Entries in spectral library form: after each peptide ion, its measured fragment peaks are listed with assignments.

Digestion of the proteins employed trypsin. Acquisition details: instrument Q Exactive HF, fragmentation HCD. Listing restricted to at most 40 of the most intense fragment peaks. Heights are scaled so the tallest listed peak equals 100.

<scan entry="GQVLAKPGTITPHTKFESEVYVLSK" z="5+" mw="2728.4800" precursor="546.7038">
<ms2>
<pt mz="200.139" intensity="38" assignment="internal AK"/>
<pt mz="213.160" intensity="29" assignment="internal VL"/>
<pt mz="234.145" intensity="68" assignment="y2+"/>
<pt mz="235.119" intensity="19" assignment="internal PH"/>
<pt mz="263.139" intensity="19" assignment="internal VY"/>
<pt mz="285.154" intensity="24" assignment="b3+"/>
<pt mz="347.228" intensity="58" assignment="y3+"/>
<pt mz="446.299" intensity="48" assignment="y4+"/>
<pt mz="555.296" intensity="28" assignment="y14+++"/>
<pt mz="584.073" intensity="17"/>
<pt mz="609.360" intensity="100" assignment="y5+"/>
<pt mz="612.091" intensity="23"/>
<pt mz="612.338" intensity="48"/>
<pt mz="612.589" intensity="24"/>
<pt mz="636.856" intensity="50"/>
<pt mz="637.107" intensity="76"/>
<pt mz="637.355" intensity="55"/>
<pt mz="652.819" intensity="26"/>
<pt mz="664.860" intensity="21" assignment="y11++"/>
<pt mz="695.360" intensity="17"/>
<pt mz="695.702" intensity="39"/>
<pt mz="702.350" intensity="18"/>
<pt mz="705.707" intensity="21"/>
<pt mz="706.039" intensity="43"/>
<pt mz="708.431" intensity="51" assignment="y6+"/>
<pt mz="711.714" intensity="82" assignment="y19+++"/>
<pt mz="754.404" intensity="21" assignment="y20+++"/>
<pt mz="778.420" intensity="25"/>
<pt mz="780.505" intensity="17"/>
<pt mz="783.912" intensity="24" assignment="y13++"/>
<pt mz="816.116" intensity="17"/>
<pt mz="823.429" intensity="18" assignment="y14-H2O++"/>
<pt mz="832.434" intensity="80" assignment="y14++"/>
<pt mz="882.959" intensity="29" assignment="y15++"/>
<pt mz="919.492" intensity="19"/>
<pt mz="924.500" intensity="18" assignment="y8+"/>
<pt mz="1018.534" intensity="25" assignment="y18++"/>
<pt mz="1067.058" intensity="38" assignment="y19++"/>
<pt mz="1067.565" intensity="62" assignment="y19++ iso1"/>
<pt mz="1200.600" intensity="19" assignment="y10+"/>
</ms2>
</scan>
Match probability: 99%

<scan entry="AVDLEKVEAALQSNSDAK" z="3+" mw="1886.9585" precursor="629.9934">
<ms2>
<pt mz="130.086" intensity="27" assignment="y1-NH3+"/>
<pt mz="136.075" intensity="36"/>
<pt mz="143.117" intensity="100" assignment="a2+"/>
<pt mz="147.112" intensity="26" assignment="y1+"/>
<pt mz="171.112" intensity="47" assignment="b2+"/>
<pt mz="173.128" intensity="77"/>
<pt mz="175.119" intensity="30"/>
<pt mz="185.127" intensity="25" assignment="internal AL"/>
<pt mz="201.123" intensity="51" assignment="y2-NH3+"/>
<pt mz="215.139" intensity="18"/>
<pt mz="218.149" intensity="35" assignment="y2+"/>
<pt mz="219.149" intensity="20"/>
<pt mz="229.118" intensity="27" assignment="internal DL"/>
<pt mz="242.149" intensity="26" assignment="internal LQ"/>
<pt mz="286.140" intensity="23" assignment="b3+"/>
<pt mz="420.207" intensity="20" assignment="y4+"/>
<pt mz="534.250" intensity="25" assignment="y5+"/>
<pt mz="621.284" intensity="80" assignment="y6+"/>
<pt mz="622.278" intensity="26"/>
<pt mz="721.090" intensity="20"/>
<pt mz="731.337" intensity="18"/>
<pt mz="732.316" intensity="45" assignment="y7-NH3+"/>
<pt mz="749.339" intensity="65" assignment="y7+"/>
<pt mz="802.404" intensity="17"/>
<pt mz="831.439" intensity="17"/>
<pt mz="843.916" intensity="17"/>
<pt mz="844.424" intensity="85"/>
<pt mz="845.398" intensity="18" assignment="y8-NH3+"/>
<pt mz="859.425" intensity="33" assignment="y16++"/>
<pt mz="859.928" intensity="45" assignment="y16++ iso1"/>
<pt mz="860.449" intensity="19"/>
<pt mz="862.424" intensity="47" assignment="y8+"/>
<pt mz="863.440" intensity="26"/>
<pt mz="918.428" intensity="16"/>
<pt mz="924.472" intensity="26"/>
<pt mz="955.506" intensity="27" assignment="b9+"/>
<pt mz="1013.459" intensity="31"/>
<pt mz="1018.525" intensity="21"/>
<pt mz="1026.548" intensity="60" assignment="b10+"/>
<pt mz="1027.537" intensity="31"/>
</ms2>
</scan>
Match probability: 99%

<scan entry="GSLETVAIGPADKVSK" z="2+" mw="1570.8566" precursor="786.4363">
<ms2>
<pt mz="129.102" intensity="9" assignment="y1-H2O+"/>
<pt mz="147.113" intensity="6" assignment="y1+"/>
<pt mz="234.144" intensity="13" assignment="y2+"/>
<pt mz="240.135" intensity="11" assignment="b3-H2O+"/>
<pt mz="243.134" intensity="6" assignment="internal LE"/>
<pt mz="258.146" intensity="6" assignment="b3+"/>
<pt mz="312.157" intensity="6"/>
<pt mz="317.218" intensity="14"/>
<pt mz="333.212" intensity="5" assignment="y3+"/>
<pt mz="371.193" intensity="11"/>
<pt mz="387.188" intensity="7" assignment="b4+"/>
<pt mz="461.311" intensity="10" assignment="y4+"/>
<pt mz="469.245" intensity="7"/>
<pt mz="470.224" intensity="6" assignment="b5-H2O+"/>
<pt mz="470.259" intensity="8"/>
<pt mz="488.237" intensity="7" assignment="b5+"/>
<pt mz="511.288" intensity="6" assignment="internal PADKV"/>
<pt mz="551.287" intensity="7"/>
<pt mz="568.310" intensity="5"/>
<pt mz="569.291" intensity="21" assignment="b6-H2O+"/>
<pt mz="583.337" intensity="7"/>
<pt mz="587.308" intensity="7" assignment="b6+"/>
<pt mz="593.346" intensity="7" assignment="y12++"/>
<pt mz="600.411" intensity="11"/>
<pt mz="640.329" intensity="23" assignment="b7-H2O+"/>
<pt mz="657.868" intensity="6" assignment="y13++"/>
<pt mz="658.346" intensity="14" assignment="b7+"/>
<pt mz="744.423" intensity="28" assignment="y7+"/>
<pt mz="752.427" intensity="6"/>
<pt mz="753.414" intensity="13" assignment="b8-H2O+"/>
<pt mz="768.428" intensity="6"/>
<pt mz="769.402" intensity="8"/>
<pt mz="777.429" intensity="10" assignment="precursor-H2O++"/>
<pt mz="801.444" intensity="100" assignment="y8+"/>
<pt mz="914.528" intensity="47" assignment="y9+"/>
<pt mz="985.564" intensity="76" assignment="y10+"/>
<pt mz="1084.632" intensity="25" assignment="y11+"/>
<pt mz="1185.675" intensity="24" assignment="y12+"/>
<pt mz="1186.698" intensity="8"/>
<pt mz="1314.729" intensity="6" assignment="y13+"/>
</ms2>
</scan>
Match probability: 99%